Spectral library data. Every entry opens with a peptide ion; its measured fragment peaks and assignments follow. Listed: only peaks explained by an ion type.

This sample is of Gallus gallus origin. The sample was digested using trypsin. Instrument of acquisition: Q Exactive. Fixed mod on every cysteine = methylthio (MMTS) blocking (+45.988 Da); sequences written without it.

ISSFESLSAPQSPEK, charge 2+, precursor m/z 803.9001
101.071 12 immonium Q
120.081 37 immonium F
129.100 42 y1-H2O
130.087 12 y1-NH3
147.111 29 y1
173.129 14 a2
201.122 34 b2
270.142 30 b3-H2O
313.151 16 int. PQS
364.150 10 int. SFE
451.183 16 int. SSFE
460.240 28 y4
539.246 9 int. PQSPE
633.291 9 b6-H2O
685.351 100 y6
756.386 34 y7
843.421 78 y8
956.505 26 y9
1043.534 64 y10
1172.580 28 y11
1319.628 12 y12
1406.662 9 y13
Certainty: 99%

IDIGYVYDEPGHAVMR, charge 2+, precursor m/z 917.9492
104.054 27 immonium M
110.072 33 immonium H
136.076 37 immonium Y
229.116 25 b2
476.261 30 y4
767.400 81 y7
896.435 35 y8
1011.470 44 y9
1174.531 100 y10
1273.609 56 y11
1493.672 22 y13
Certainty: 90%

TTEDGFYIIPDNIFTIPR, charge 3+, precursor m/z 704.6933
102.055 5 immonium E
112.087 3 immonium R-NH3
120.081 36 immonium F
136.076 24 immonium Y
175.116 16 y1
197.129 3 int. TI-H2O
203.103 5 b2
215.137 9 int. TI
255.146 8 y2-NH3
261.160 3 int. IF
272.171 14 y2
277.152 4 int. YI
311.137 4 int. FY
320.124 8 int. DGF
327.130 27 int. PDN
368.159 5 int. GFY
385.256 4 y3
440.215 8 int. IPDN
483.188 5 int. DGFY
486.304 17 y4
536.794 17 y9^2+
633.363 57 y5
746.454 8 y6
796.313 12 b7-H2O
814.322 9 b7
860.501 24 y7
975.525 12 y8
1054.552 9 y9-H2O
1072.580 100 y9
1185.646 6 y10
Certainty: 99%